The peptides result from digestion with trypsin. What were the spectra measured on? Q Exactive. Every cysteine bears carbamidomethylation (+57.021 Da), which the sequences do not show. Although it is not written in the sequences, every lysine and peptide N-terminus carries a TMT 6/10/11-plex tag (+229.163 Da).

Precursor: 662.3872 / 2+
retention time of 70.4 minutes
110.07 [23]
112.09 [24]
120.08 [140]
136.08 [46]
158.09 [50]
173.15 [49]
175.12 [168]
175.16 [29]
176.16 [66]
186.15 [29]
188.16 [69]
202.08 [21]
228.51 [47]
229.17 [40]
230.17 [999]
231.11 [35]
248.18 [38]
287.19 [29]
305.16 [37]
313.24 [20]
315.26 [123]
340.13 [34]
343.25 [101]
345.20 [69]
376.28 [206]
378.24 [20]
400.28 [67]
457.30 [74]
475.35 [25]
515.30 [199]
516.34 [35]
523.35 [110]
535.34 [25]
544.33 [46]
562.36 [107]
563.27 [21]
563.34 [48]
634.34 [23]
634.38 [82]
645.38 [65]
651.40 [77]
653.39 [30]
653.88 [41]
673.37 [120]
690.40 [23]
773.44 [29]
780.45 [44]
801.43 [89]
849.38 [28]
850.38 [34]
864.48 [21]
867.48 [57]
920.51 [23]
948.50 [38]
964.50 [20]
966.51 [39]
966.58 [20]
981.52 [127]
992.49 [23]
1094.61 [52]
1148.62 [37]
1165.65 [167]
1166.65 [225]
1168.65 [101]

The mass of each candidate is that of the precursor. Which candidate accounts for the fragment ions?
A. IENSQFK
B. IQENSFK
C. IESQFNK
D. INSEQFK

(D)

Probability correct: 99%
Peak assignments: imm. F (120.08), intact tag (230.17), a1 (315.26), b1 (343.25), y1 (376.28), b2 (457.30), a3 (516.34), y2 (523.35), b3 (544.33), y3-NH3 (634.38), a4 (645.38), y3 (651.40), precursor-H2O++ (653.39), precursor-NH3++ (653.88), b4 (673.37), a5 (773.44), y4 (780.45), b5 (801.43), y5 (867.48), a6 (920.51), b6 (948.50), y6-NH3 (964.50), y6 (981.52)